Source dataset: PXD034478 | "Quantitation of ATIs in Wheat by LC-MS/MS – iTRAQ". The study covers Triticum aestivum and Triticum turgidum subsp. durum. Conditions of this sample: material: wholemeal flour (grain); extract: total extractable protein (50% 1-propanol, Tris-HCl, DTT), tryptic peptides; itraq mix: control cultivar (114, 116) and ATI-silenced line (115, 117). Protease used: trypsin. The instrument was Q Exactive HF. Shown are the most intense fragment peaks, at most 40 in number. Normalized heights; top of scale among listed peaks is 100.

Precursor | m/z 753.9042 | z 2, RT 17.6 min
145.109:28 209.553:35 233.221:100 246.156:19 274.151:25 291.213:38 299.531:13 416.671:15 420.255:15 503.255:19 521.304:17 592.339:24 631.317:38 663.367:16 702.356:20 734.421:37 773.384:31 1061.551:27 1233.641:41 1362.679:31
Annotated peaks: 291.213 y1 +K[+144.1021]; 420.255 y2 +E; 521.304 y3 +T; 592.339 y4 +A; 663.367 y5 +A; 734.421 y6 +A; 1061.551 y10; 1233.641 y12 +TA; 274.151 b1 +[+144.1021]-E; 503.255 b4 +TAG; 631.317 b5 +Q; 702.356 b6 +A; 773.384 b7 +A; 246.156 a1; 145.109 whole tag
Best match: [+144.1021]-ETAGQAAAAATEK[+144.1021]
Probability correct: 99%
Molecular formula: C57[13C]6H107N17[15N]2O23 | Backbone bonds with an ion: 11 of 12 | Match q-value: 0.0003 | Neutral mass: 1505.794 Da